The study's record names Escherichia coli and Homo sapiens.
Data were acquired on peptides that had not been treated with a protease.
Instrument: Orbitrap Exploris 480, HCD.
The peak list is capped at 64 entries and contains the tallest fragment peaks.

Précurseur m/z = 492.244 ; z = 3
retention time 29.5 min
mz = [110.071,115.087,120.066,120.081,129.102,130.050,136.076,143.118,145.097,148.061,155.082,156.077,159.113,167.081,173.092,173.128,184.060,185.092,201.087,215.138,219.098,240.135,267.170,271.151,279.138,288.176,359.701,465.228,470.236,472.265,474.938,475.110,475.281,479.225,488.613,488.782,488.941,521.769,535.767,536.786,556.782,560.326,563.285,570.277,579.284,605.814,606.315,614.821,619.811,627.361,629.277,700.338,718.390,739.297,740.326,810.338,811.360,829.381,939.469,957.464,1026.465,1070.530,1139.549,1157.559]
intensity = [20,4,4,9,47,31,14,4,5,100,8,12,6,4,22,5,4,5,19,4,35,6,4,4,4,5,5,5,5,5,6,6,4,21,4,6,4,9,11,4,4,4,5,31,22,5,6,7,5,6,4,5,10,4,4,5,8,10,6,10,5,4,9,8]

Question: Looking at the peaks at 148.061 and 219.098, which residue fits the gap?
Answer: The distance between the peaks is 71.037, which fits the residue mass of alanine (A), 71.037.

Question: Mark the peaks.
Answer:
| m/z | ion |
|---|---|
| 148.061 | y1 +E |
| 219.098 | y2 +A |
| 201.087 | b2 +AE |
| 563.285 | b5 +KAY |
| 700.338 | b6 +H |
| 829.381 | b7 +E |
| 479.225 | b8^2+ +Q |
| 1070.530 | b9 +L |
| 535.767 | b9^2+ |
| 1157.559 | b10 +S |
| 579.284 | b10^2+ |
| 130.050 | y1-H2O |
| 1139.549 | b10-H2O |
| 570.277 | b10-H2O^2+ |
| 619.811 | b11-H2O^2+ |
| 173.092 | a2 |
| 110.071 | H immonium |
| 136.076 | Y immonium |

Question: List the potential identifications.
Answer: AEKAYHEQLSVAE, probability 99%

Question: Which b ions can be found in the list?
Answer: b2, b5, b6, b7, b8, b9 and b10.